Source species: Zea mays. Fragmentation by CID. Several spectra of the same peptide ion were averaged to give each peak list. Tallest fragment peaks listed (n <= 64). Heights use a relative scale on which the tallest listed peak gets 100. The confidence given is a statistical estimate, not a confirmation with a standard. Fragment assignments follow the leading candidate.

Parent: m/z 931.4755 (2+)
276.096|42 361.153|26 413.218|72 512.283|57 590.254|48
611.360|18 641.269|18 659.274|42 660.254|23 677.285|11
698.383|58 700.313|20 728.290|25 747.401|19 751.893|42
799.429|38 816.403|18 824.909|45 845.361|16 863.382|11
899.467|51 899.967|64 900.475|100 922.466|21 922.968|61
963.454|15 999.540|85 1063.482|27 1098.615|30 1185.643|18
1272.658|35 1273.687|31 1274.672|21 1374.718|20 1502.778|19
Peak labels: 413.218 = y3 +THR | 512.283 = y4 +V | 611.360 = y5 +V | 698.383 = y6 +S | 799.429 = y7 +T | 900.475 = y8 +T | 999.540 = y9 +V | 1098.615 = y10 +V | 1185.643 = y11 +S | 1272.658 = y12 +S | 824.909 = y15++ +M(ox)QT | 361.153 = b3 +NVM(ox) | 590.254 = b5 +QT | 677.285 = b6 +S | 863.382 = b8 +SV | 1063.482 = b10 +VT | 816.403 = y15-NH3++ | 659.274 = b6-H2O | 660.254 = b6-NH3 | 700.313 = b7-CH4SO | 845.361 = b8-H2O | 899.467 = p-CH4SO++ | 922.466 = p-H2O++ | 922.968 = p-NH3++ | 276.096 = internal M(ox)Q | 899.967 = p-CH4SO++ isotope
Best match: NVM(ox)QTSSVVTTSVVTHR
ID confidence: secure, 99%
Runners-up: none
Modified residues: oxidation on M3 | Elemental formula: C76H132N24O28S | Calculated mass: 1860.9364 Da | Intensity explained: 83% | Bonds covered: 12 of 16 | Residues whose order the peaks leave open: N1-V2, Q4-T5, T15-R17